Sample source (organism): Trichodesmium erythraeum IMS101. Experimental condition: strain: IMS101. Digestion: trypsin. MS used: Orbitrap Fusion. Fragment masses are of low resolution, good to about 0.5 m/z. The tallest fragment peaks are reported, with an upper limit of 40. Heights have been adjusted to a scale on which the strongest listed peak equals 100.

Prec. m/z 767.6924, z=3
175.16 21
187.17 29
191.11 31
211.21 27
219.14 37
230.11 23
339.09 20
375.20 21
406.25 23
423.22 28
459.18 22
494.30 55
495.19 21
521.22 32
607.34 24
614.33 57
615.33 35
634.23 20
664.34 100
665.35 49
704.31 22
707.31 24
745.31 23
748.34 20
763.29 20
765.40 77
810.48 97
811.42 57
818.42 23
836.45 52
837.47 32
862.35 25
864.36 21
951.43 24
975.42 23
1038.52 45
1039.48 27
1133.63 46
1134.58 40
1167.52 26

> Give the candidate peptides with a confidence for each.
{"AFLDSSQNDGVESDATGIATFR": "99%"}

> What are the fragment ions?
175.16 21 y1
187.17 29 n/a
191.11 31 a2
211.21 27 n/a
219.14 37 b2
230.11 23 n/a
339.09 20 n/a
375.20 21 b7^2+
406.25 23 y3-NH3
423.22 28 y3
459.18 22 n/a
494.30 55 y4
495.19 21 y4 13C
521.22 32 n/a
607.34 24 y5
614.33 57 n/a
615.33 35 n/a
634.23 20 y12^2+
664.34 100 y6
665.35 49 y6 13C
704.31 22 n/a
707.31 24 n/a
745.31 23 n/a
748.34 20 y7-NH3
763.29 20 n/a
765.40 77 y7
810.48 97 b16-H2O^2+
811.42 57 n/a
818.42 23 y8-H2O
836.45 52 y8
837.47 32 y8 13C
862.35 25 n/a
864.36 21 n/a
951.43 24 y9
975.42 23 n/a
1038.52 45 y10
1039.48 27 y10 13C
1133.63 46 n/a
1134.58 40 n/a
1167.52 26 y11

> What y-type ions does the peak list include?
y1, y3, y4, y5, y6, y7, y8, y9, y10, y11 and y12.

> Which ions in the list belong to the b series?
b2 and b7.

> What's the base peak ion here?
The ion observed at m/z 664.34 is y6. It represents the last 6 residues (GIATFR), charge 1+.

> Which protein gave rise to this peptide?
Hemolysin-type calcium-binding region (Tery_0419, Q119E3), residues 434 to 455.